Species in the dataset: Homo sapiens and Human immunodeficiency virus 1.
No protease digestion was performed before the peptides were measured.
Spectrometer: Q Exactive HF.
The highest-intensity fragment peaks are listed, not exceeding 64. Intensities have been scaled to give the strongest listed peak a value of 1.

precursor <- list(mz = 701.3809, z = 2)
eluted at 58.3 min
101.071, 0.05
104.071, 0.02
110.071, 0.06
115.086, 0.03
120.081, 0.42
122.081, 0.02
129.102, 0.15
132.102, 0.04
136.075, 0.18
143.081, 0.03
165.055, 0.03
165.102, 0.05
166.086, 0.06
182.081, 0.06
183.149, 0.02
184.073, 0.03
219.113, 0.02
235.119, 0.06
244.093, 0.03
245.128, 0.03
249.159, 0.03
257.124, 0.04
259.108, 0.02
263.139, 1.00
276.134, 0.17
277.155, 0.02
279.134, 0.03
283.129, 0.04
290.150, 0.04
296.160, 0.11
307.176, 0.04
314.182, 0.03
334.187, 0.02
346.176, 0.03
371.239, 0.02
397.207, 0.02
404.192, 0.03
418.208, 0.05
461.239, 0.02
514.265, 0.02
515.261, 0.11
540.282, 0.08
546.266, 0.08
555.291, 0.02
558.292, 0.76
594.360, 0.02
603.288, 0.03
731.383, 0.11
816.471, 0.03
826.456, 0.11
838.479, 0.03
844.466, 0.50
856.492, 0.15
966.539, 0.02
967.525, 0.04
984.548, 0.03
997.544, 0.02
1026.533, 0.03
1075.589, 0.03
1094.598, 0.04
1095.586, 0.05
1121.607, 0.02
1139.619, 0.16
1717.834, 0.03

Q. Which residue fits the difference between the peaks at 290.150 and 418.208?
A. Taking the difference yields 128.058, in agreement with glutamine (Q), residue mass 128.059.

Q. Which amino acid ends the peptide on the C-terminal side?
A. Phenylalanine, symbol F.

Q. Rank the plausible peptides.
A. AAFQQGKIPPTPF, probability 99%

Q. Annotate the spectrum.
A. {"101.071": "immonium Q", "115.086": "a2", "120.081": "immonium F", "143.081": "b2", "166.086": "y1", "219.113": "AF internal", "245.128": "y2-H2O", "257.124": "QQ internal", "263.139": "y2", "276.134": "FQ internal", "290.150": "b3", "296.160": "PPT internal", "314.182": "QGK internal", "346.176": "y3-H2O", "404.192": "FQQ internal", "418.208": "b4", "461.239": "y4", "540.282": "y5-H2O", "546.266": "b5", "558.292": "y5", "603.288": "b6", "731.383": "b7", "816.471": "a8", "826.456": "b8-H2O", "838.479": "y8-H2O", "844.466": "b8", "856.492": "y8", "966.539": "y9-H2O", "967.525": "y9-NH3", "984.548": "y9", "1094.598": "y10-H2O", "1095.586": "y10-NH3", "1121.607": "b11-H2O", "1139.619": "b11"}

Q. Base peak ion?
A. What appears at m/z 263.139 is y2, namely the last 2 residues (PF), charge 1+.

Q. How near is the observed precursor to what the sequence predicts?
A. m/z (calc) = 701.3799; error = +1.4 ppm.

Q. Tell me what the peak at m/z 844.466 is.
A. That peak, m/z 844.466, is b8: the first 8 residues (AAFQQGKI), charge 1+.